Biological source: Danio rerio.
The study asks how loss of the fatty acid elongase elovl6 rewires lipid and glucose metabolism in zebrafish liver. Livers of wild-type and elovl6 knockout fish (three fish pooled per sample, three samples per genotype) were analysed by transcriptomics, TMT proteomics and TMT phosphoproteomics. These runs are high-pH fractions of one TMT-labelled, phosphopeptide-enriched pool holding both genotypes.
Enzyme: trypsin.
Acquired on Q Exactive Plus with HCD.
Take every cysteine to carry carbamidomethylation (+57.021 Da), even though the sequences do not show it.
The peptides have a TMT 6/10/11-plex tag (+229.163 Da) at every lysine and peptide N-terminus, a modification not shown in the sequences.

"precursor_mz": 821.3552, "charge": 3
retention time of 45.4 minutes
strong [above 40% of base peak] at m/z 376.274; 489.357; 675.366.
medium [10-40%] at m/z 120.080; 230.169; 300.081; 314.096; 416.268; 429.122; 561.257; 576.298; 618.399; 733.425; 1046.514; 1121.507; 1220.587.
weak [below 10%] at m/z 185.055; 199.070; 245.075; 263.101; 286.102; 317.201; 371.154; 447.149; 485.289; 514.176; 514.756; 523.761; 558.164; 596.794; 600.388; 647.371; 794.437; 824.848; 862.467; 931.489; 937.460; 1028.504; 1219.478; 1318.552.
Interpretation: SVCVFDS[Phospho]DVDS[Phospho]EDEIK
Confidence: secure, 99%
Mods: phosphorylation on S7 and phosphorylation on S11 | Monoisotopic mass: 2461.0415 Da | Precursor error: +0.9 ppm | Cleavages seen: 12 of 15 | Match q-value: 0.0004 | Protein: Nucleolar protein 8 (nol8, A0A8M2BLC0) | Position in protein: 259-274 | Residues whose order the peaks leave open: F5-D6, S7-D8, D10-S11
Fragment annotation:
120.080: imm. F
230.169: cleaved tag
245.075: internal ED
263.101: internal FD
317.201: b1
376.274: y1
416.268: b2
489.357: y2
523.761: y7-H3PO4++
576.298: b3
600.388: y3-H2O
618.399: y3
647.371: a4
675.366: b4
733.425: y4
862.467: y5
931.489: y6-H3PO4
937.460: b6
1046.514: y7-H3PO4
1121.507: b8-H3PO4
1219.478: b8
1318.552: b9